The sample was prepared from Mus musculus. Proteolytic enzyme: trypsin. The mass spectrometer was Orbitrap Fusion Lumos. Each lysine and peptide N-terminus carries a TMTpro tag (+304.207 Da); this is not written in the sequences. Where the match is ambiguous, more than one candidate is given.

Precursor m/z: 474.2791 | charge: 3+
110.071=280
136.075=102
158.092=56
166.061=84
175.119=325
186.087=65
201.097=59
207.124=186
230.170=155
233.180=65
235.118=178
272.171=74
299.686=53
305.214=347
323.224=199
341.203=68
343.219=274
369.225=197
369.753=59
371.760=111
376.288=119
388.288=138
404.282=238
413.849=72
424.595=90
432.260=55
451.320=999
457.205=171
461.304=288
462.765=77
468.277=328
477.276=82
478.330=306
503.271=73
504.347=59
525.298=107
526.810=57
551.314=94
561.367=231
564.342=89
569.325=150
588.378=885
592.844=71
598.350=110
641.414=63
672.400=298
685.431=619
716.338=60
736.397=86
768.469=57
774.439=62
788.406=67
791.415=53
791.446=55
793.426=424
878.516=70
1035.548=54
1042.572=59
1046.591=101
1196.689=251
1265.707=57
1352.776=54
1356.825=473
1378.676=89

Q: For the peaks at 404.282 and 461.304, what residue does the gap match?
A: The separation is 57.022, consistent with glycine (G) at residue mass 57.021.

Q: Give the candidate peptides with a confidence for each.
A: VGQM(+15.99)PHK
Confidence in the match: 0.95
Also possible: -

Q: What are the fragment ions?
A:
- immonium H, 110.071
- whole tag, 305.214
- y3++, 343.219
- a1, 376.288
- b1, 404.282
- y1, 451.320
- b2, 461.304
- precursor-H2O+++, 468.277
- a3, 561.367
- y2, 588.378
- b4-CH4SO, 672.400
- y3, 685.431
- b4, 736.397
- y4-CH4SO, 768.469

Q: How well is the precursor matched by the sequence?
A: Expected m/z 474.2791; deviation +0.1 ppm.